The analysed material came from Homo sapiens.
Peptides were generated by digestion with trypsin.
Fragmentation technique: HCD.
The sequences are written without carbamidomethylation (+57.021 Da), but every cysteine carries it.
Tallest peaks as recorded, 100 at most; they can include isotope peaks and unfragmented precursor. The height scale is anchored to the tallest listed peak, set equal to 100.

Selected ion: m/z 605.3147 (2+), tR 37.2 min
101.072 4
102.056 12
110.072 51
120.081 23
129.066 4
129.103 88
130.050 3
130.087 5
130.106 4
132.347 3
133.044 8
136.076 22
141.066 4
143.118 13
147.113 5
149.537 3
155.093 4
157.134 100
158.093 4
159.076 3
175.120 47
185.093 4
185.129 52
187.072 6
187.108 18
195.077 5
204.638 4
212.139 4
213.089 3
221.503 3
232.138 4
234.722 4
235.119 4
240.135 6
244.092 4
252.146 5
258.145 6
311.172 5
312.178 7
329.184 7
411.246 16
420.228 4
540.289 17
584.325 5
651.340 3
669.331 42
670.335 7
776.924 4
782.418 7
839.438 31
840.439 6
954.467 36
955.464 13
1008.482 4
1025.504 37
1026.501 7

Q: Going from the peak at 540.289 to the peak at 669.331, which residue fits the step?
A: The gap comes to 129.042. The residue that fits is glutamate (E), residue mass 129.043.

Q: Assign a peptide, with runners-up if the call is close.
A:
  ALAN(deam)GIEEVHR	firm

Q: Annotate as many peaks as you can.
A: 102.056 imm. E, 110.072 imm. H, 157.134 a2, 158.093 y1-NH3, 159.076 internal AN(deam)-CO, 175.120 y1, 185.129 b2, 187.072 internal AN(deam), 244.092 internal AN(deam)G, 312.178 y2, 411.246 y3, 420.228 y7^2+, 540.289 y4, 669.331 y5, 670.335 y5 iso1, 782.418 y6, 839.438 y7, 840.439 y7 iso1, 954.467 y8, 955.464 y8 iso1, 1008.482 y9-NH3, 1025.504 y9, 1026.501 y9 iso1

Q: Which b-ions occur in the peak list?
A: b2.

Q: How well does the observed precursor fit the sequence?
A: Error -0.1 ppm vs. calculated m/z 605.3148.